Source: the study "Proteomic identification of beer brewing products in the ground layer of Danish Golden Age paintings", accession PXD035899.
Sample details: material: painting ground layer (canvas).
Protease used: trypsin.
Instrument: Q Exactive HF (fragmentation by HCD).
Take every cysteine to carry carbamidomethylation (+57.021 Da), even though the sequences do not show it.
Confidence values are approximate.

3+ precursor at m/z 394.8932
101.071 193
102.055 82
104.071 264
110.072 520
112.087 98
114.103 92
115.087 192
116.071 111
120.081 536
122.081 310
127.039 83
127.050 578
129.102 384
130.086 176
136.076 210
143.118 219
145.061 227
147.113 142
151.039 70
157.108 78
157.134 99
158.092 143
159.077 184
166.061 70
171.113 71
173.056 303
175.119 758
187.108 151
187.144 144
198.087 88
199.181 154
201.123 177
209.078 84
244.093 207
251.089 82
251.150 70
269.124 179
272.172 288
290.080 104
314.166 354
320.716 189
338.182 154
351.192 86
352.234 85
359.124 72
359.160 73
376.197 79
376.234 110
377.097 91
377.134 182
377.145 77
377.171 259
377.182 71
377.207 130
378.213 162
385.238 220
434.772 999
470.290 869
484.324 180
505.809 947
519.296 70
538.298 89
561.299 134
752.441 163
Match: GDAAVERPLVR (0.99)
Formula: C50H87N17O16
Calculated monoisotopic mass: 1181.6517 Da
Intensity explained: 40%
Backbone bonds with an ion: 7 of 10
Measured neutral mass: 1181.658 Da
Assigned peaks:
101.071 193 ?
102.055 82 E immonium
104.071 264 ?
110.072 520 ?
112.087 98 R-NH3 immonium
114.103 92 ?
115.087 192 ?
116.071 111 ?
120.081 536 ?
122.081 310 ?
127.039 83 ?
127.050 578 ?
129.102 384 ?
130.086 176 ?
136.076 210 ?
143.118 219 ?
145.061 227 a2
147.113 142 ?
151.039 70 ?
157.108 78 y1-H2O
157.134 99 ?
158.092 143 y1-NH3
159.077 184 ?
166.061 70 ?
171.113 71 ?
173.056 303 b2
175.119 758 y1
187.108 151 ?
187.144 144 ?
198.087 88 ?
199.181 154 ?
201.123 177 ?
209.078 84 ?
244.093 207 b3
251.089 82 ?
251.150 70 ?
269.124 179 ?
272.172 288 ?
290.080 104 ?
314.166 354 ?
320.716 189 y5^2+
338.182 154 ?
351.192 86 ?
352.234 85 ?
359.124 72 ?
359.160 73 ?
376.197 79 ?
376.234 110 y6-H2O^2+
377.097 91 ?
377.134 182 ?
377.145 77 ?
377.171 259 ?
377.182 71 ?
377.207 130 ?
378.213 162 ?
385.238 220 y6^2+
434.772 999 y7^2+
470.290 869 y8^2+
484.324 180 y4
505.809 947 y9^2+
519.296 70 ?
538.298 89 ?
561.299 134 ?
752.441 163 y6-NH3